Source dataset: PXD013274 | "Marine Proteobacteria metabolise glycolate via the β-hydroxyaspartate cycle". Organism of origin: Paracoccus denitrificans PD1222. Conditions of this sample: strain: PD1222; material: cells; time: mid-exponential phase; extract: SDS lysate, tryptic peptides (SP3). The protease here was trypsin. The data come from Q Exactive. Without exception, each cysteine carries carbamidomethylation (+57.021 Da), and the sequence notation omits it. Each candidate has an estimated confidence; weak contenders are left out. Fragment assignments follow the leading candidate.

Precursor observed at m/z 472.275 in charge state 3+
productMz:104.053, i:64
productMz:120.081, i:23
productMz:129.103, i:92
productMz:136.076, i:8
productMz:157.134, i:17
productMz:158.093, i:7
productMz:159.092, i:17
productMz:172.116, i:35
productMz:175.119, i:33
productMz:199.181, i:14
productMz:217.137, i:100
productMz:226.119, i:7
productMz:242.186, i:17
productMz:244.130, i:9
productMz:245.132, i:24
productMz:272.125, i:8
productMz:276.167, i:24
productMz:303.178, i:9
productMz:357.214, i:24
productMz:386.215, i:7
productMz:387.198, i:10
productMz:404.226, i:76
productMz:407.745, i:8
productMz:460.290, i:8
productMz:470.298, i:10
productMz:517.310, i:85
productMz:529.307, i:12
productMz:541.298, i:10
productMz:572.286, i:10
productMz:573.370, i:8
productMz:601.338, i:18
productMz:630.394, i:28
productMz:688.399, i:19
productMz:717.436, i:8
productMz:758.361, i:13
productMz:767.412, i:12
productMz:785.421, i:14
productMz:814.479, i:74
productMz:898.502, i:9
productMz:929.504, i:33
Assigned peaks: y1 = 175.119, y2 = 276.167, y3 = 404.226, y4 = 517.310, y5 = 630.394, y7 = 814.479, y7++ = 407.745, y8 = 929.504, y9++ = 529.307, b2 = 245.132, b5 = 601.338, b7 = 785.421, b8 = 898.502, y1-NH3 = 158.093, y3-H2O = 386.215, y3-NH3 = 387.198, b7-H2O = 767.412, a2 = 217.137, int LK = 242.186, int KD = 244.130, int LKD = 357.214, int LLKD = 470.298, imm. M = 104.053
Putative IDs:
1. MLLKDPSLLQTR: confident, 99%
Mods: none
Chemical formula: C62H111N17O18S
Calculated mass: 1413.8014 Da
Bonds covered: 9 of 11
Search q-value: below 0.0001
Source protein: Succinate semialdehyde dehydrogenase (Pden_2257, A1B4A5)
Organism: Paracoccus denitrificans
Neutral mass: 1413.803 Da
Residues whose order the peaks leave open: M1-L2, P6-S7